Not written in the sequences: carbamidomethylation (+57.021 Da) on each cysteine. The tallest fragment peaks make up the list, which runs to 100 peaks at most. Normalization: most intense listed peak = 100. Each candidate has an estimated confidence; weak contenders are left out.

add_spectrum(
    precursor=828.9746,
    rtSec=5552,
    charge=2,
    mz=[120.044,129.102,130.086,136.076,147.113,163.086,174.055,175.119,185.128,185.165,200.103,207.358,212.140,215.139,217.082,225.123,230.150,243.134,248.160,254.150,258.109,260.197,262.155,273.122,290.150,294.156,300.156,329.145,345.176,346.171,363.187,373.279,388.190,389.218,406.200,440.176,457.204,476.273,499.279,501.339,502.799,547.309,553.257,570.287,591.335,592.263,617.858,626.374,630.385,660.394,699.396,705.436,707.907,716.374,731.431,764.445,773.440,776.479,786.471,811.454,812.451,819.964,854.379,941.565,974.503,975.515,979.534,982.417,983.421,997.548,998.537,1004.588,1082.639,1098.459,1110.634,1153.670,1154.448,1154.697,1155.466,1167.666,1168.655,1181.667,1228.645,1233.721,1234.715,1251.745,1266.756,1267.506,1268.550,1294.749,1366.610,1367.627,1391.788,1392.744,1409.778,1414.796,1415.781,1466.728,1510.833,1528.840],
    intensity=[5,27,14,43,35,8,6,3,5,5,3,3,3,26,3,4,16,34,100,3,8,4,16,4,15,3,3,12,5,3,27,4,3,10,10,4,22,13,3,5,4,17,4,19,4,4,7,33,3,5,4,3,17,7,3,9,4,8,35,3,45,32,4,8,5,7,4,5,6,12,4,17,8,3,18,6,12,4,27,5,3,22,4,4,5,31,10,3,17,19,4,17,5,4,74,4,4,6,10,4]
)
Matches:
1. ELYPGRPLAIALDTK, probability 99%
Mods: none; Elemental formula: C76H125N19O22; Calculated mass: 1655.9247 Da; Precursor mass error: +6.0 ppm; Cleavages seen: 12 of 14; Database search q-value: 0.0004; Observed mass: 1655.935 Da; Cleavage: one end was not made by the enzyme; Residues the ladder does not order: G5-R6, P7-L8
Fragment annotation:
y1-H2O	129.102
y1-NH3	130.086
Y immonium	136.076
y1	147.113
internal-LA	185.128
a2	215.139
internal-DT	217.082
b2-H2O	225.123
y2-H2O	230.150
b2	243.134
y2	248.160
internal-ALD	300.156
y3-H2O	345.176
y3	363.187
b3-H2O	388.190
b3	406.200
y4	476.273
b9^2+	499.279
y5	547.309
b11^2+	591.335
y12-NH3^2+	617.858
y12^2+	626.374
y6	660.394
y13-NH3^2+	699.396
y13^2+	707.907
b6	716.374
y7	731.431
y14^2+	764.445
precursor-H2O^2+	819.964
y9	941.565
b9-H2O	979.534
b9	997.548
a10	1082.639
b10	1110.634
a11	1153.670
y11	1154.697
b11	1181.667
y12-H2O	1233.721
y12-NH3	1234.715
y12	1251.745
a12	1266.756
b12	1294.749
b13-NH3	1392.744
b13	1409.778
y13	1414.796
b14	1510.833

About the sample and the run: Proteolytic enzyme: trypsin. Which fragmentation method? HCD.